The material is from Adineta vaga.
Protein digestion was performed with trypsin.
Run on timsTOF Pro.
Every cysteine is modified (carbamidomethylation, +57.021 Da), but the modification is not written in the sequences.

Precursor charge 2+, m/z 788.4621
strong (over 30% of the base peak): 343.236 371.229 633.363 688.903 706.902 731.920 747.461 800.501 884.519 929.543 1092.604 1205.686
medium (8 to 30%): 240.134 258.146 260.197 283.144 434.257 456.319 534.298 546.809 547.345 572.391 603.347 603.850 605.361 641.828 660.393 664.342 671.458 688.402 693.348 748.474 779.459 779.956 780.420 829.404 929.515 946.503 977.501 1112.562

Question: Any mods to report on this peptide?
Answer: Negative.

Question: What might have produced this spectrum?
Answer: {"ISGLIYEEVRGVLK": "99%"}

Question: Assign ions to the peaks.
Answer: b3-H2O (240.13) | b3 (258.15) | y2 (260.20) | a4 (343.24) | b4 (371.23) | y9++ (546.81) | y5 (572.39) | y10++ (603.35) | y10++ M+1 (603.85) | y6 (671.46) | y12++ (688.40) | y12++ M+1 (688.90) | b13-NH3++ (706.90) | y13++ (731.92) | parent-H2O++ (779.46) | parent-NH3++ (779.96) | y7 (800.50) | y8 (929.54) | y9 (1092.60) | y10 (1205.69)

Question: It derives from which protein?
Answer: Histone H4 (B2ZF72), residues 47 to 60; the same sequence is also encoded elsewhere (other genes: 7).